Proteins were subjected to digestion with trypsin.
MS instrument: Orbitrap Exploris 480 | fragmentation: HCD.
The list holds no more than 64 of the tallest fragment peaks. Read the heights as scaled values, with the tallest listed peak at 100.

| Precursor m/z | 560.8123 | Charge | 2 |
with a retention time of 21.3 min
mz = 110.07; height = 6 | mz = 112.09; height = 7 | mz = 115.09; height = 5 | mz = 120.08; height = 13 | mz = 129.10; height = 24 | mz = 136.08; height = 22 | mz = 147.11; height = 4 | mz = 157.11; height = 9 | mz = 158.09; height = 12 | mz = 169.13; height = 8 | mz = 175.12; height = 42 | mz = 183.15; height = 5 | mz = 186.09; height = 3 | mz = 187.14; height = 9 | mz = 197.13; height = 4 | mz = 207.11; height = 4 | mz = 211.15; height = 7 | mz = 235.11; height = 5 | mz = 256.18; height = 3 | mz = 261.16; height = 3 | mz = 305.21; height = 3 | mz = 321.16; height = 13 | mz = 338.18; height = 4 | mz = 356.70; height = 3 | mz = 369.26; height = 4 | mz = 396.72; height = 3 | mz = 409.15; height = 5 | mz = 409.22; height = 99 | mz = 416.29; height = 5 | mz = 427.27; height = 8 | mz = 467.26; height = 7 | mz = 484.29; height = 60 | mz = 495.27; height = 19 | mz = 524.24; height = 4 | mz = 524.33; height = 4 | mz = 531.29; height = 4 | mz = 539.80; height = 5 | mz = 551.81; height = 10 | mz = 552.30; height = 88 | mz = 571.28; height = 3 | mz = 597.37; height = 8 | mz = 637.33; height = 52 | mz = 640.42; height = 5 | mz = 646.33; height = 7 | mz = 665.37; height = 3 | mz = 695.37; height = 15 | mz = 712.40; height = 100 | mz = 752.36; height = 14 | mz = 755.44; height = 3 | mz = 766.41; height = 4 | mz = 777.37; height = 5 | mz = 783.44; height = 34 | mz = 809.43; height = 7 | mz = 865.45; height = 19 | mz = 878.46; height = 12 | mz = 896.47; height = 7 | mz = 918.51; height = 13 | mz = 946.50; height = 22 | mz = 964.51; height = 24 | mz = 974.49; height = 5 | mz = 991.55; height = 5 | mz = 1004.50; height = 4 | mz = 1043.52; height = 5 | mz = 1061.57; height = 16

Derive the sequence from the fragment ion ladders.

Precursor m/z = 560.8123, charge = 2+, neutral mass = 1119.610 Da.

For the y series, read from the C-terminus and start from water plus a proton (19.018):
y1 175.12: +156.10 = R
y2 338.18: +163.06 = Y
y3 409.22: +71.04 = A
y5 637.33: +228.11 = a gap that fits D + L/I, or E + V, or M + P (order open)
y6 752.36: +115.03 = D
y7 865.45: +113.09 = L/I
y8 964.51: +99.06 = V
Intact peptide (MH+) less the final y ion: 156.11 = R

With a proton (1.007) as the starting point, the b ladder from the N-terminus reads:
b2 256.18: +255.17 = a gap that fits R + V (order open)
b3 369.26: +113.08 = L/I
b4 484.29: +115.03 = D
b5 597.37: +113.08 = L/I
b6 712.40: +115.03 = D
b7 783.44: +71.04 = A
b8 946.50: +163.06 = Y
Remaining mass between the last b ion and MH+ - H2O: 156.11 = R

The matching sequence is RVIDLDAYR, which has a calculated mass of 1119.604 Da. The masses do not tell L from I, so that choice is not read from the ladders.

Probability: 99%
Fragment ions: immonium R-NH3 = 112.09; immonium Y = 136.08; y1-H2O = 157.11; y1-NH3 = 158.09; y1 = 175.12; b2 = 256.18; y2-NH3 = 321.16; y2 = 338.18; b6^2 = 356.70; b3 = 369.26; y3 = 409.22; b4-NH3 = 467.26; b4 = 484.29; parent-NH3^2 = 552.30; b5 = 597.37; y5 = 637.33; b6-NH3 = 695.37; b6 = 712.40; y6 = 752.36; a7 = 755.44; b7-NH3 = 766.41; b7 = 783.44; y7 = 865.45; a8 = 918.51; b8 = 946.50; y8 = 964.51
Probably mixed in: GQKIPIFSGSGLPHNK, charge 3, m/z 560.65; its peaks: y1 = 147.11; b2 = 186.09; y2 = 261.16; b4 = 427.27; y4 = 495.27; y8 = 809.43; y9 = 896.47; y10 = 1043.52